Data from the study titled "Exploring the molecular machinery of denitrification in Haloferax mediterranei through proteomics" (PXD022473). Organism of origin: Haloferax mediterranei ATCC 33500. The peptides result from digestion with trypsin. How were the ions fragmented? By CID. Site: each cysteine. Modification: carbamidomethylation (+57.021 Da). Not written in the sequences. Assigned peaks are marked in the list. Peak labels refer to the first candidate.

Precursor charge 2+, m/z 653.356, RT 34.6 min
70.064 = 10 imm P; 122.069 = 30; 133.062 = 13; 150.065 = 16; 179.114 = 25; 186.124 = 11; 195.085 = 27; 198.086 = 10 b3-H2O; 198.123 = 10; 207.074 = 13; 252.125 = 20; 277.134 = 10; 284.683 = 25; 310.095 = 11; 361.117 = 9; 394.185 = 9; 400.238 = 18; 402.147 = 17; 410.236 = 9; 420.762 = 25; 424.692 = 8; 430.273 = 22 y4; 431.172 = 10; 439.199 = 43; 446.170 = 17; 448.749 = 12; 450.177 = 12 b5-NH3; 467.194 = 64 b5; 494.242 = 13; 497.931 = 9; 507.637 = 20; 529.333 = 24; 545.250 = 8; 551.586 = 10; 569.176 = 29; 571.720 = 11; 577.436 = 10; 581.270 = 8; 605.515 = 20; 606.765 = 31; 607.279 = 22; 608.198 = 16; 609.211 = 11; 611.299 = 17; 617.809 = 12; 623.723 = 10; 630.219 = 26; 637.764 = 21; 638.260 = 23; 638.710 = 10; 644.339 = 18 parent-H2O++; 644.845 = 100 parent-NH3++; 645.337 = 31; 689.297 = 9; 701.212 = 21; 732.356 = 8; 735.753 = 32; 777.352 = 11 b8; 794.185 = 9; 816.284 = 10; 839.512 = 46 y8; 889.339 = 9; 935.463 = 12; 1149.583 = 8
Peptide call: GSANHPNVVALAR
Confidence: 0.90
Modifications: none
Theoretical neutral mass: 1304.6949 Da
Cleavages seen: 3 of 12
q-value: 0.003
From protein: Endoglucanase (celM, I3R887)
Protein positions: 261-273
Organism: Haloferax mediterranei
Residues whose order the peaks leave open: G1-H5, P6-V8, A10-R13